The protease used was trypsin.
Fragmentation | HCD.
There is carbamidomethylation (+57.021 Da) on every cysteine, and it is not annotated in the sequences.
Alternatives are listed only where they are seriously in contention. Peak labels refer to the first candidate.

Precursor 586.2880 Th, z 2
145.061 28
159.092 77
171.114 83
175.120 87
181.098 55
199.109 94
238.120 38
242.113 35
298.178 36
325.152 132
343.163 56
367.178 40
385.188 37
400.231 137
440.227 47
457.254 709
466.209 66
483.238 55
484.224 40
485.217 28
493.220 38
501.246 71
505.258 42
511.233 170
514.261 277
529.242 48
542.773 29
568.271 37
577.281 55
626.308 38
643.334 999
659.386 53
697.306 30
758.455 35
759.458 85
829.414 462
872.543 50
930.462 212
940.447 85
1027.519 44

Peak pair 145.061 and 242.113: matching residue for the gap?
That is a gap of 97.052, so it matches proline (P) (residue mass 97.053).

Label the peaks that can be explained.
145.061 -> b2, 159.092 -> imm(W), 171.114 -> internal PT-CO, 175.120 -> y1, 181.098 -> internal PT-H2O, 199.109 -> internal PT, 242.113 -> b3, 325.152 -> b4-H2O, 343.163 -> b4, 367.178 -> internal PTW-H2O, 385.188 -> internal PTW, 400.231 -> y3, 440.227 -> y4-NH3, 457.254 -> y4, 501.246 -> a5, 505.258 -> y8-H2O(2+), 511.233 -> b5-H2O, 514.261 -> y8(2+), 529.242 -> b5, 542.773 -> y9(2+), 577.281 -> p-H2O(2+), 626.308 -> y5-NH3, 643.334 -> y5, 697.306 -> b6-H2O, 829.414 -> y6, 930.462 -> y7, 1027.519 -> y8

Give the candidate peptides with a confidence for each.
SGPTWWGPQR
ID confidence: 99%

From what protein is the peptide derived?
NAD(P)H-hydrate epimerase (NAXE, Q8NCW5), residues 31 to 40.

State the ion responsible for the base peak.
m/z 643.334 represents y5, namely the last 5 residues (WGPQR), charge 1+.

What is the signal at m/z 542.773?
m/z 542.773 = y9(2+); the last 9 residues (GPTWWGPQR), charge 2+.